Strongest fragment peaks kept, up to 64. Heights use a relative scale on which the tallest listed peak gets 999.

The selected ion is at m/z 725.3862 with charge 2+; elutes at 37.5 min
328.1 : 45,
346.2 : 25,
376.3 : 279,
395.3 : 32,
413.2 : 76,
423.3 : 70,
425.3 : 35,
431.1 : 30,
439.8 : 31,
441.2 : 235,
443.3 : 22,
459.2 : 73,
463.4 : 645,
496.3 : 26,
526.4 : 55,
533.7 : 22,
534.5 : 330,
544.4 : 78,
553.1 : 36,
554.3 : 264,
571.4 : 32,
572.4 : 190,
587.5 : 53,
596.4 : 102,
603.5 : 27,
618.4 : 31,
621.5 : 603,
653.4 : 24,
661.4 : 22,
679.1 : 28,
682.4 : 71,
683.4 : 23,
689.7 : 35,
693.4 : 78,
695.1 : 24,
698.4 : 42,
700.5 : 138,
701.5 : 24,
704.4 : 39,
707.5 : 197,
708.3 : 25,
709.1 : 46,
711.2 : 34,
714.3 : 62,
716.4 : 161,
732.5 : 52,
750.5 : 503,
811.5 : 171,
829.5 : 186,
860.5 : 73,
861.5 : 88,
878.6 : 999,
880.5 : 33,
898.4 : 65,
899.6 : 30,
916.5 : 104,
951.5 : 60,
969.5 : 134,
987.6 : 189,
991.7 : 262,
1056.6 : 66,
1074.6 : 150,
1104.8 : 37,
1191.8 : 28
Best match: EESLIQESASK(tmt) [0.99]
Mods: a TMT 6/10/11-plex tag on K11 | Elemental formula: C58[13C]4H105N14[15N]O24 | Calculated monoisotopic mass: 1448.7561 Da | Intensity explained: 82% | Cleavages seen: 9 of 10 | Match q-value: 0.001 | From protein: Protein bicaudal D homolog 2 (BICD2, Q8TD16) | Residues: 100-110 | Species: Homo sapiens | Precursor neutral mass: 1448.758 Da
Ion assignments:
  376.3 y1
  463.4 y2
  534.5 y3
  621.5 y4
  750.5 y5
  878.6 y6
  439.8 y6(2+)
  991.7 y7
  496.3 y7(2+)
  1104.8 y8
  1191.8 y9
  596.4 y9(2+)
  346.2 b3
  459.2 b4
  572.4 b5
  700.5 b6
  829.5 b7
  916.5 b8
  987.6 b9
  1074.6 b10
  603.5 y4-H2O
  732.5 y5-H2O
  860.5 y6-H2O
  861.5 y6-NH3
  328.1 b3-H2O
  441.2 b4-H2O
  554.3 b5-H2O
  682.4 b6-H2O
  811.5 b7-H2O
  898.4 b8-H2O
  969.5 b9-H2O
  1056.6 b10-H2O
  716.4 precursor-H2O(2+)
  701.5 b6 M+1

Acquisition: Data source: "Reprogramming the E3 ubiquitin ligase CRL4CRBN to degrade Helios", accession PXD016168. This sample is of Homo sapiens origin. Experimental condition: run type: fraction series; strain: Jurkat; material: cells; health: T-cell acute lymphoblastic leukemia cell line; time: 4 hours; tmt channels: vehicle (DMSO) x3, ALV1 1 µM, ALV2 1 µM; fraction: 11. The proteins were cleaved with trypsin. The instrument in this experiment was Orbitrap Fusion Lumos; ions were fragmented by CID. Fragment m/z values are accurate only to about 0.5.